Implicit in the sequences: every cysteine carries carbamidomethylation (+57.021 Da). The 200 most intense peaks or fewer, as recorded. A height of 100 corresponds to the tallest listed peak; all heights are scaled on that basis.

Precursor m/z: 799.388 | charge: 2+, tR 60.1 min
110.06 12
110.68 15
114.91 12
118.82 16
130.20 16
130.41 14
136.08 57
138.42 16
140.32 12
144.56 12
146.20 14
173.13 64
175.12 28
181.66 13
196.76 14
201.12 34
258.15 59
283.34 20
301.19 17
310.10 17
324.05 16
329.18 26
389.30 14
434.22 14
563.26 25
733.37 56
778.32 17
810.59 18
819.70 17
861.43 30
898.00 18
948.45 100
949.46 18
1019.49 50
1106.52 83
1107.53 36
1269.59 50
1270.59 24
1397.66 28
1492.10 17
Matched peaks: y1 +R = 175.12, y3 +CV = 434.22, y4 +E = 563.26, y6 +GI = 733.37, y7 +Q = 861.43, y8 +S = 948.45, y9 +A = 1019.49, y10 +S = 1106.52, y11 +Y = 1269.59, y13 +GA = 1397.66, b2 +SI = 201.12, b3 +G = 258.15, b4 +A = 329.18, a2 = 173.13, a4 = 301.19, immonium Y = 136.08, y8 M+1 = 949.46, y10 M+1 = 1107.53, y11 M+1 = 1270.59
Call: SIGAYSASQGIECVR, probability 0.99
Chemical formula: C66H108N20O24S
Intensity explained: 71%
Backbone bonds with an ion: 11 of 14
Precursor neutral mass: 1596.761 Da
Stretches of unproven order: S1-I2, G10-I11, C13-V14

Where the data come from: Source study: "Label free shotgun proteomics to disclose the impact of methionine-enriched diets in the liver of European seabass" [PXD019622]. Sample: Dicentrarchus labrax. The protease here was trypsin. The mass spectrometer was Q Exactive.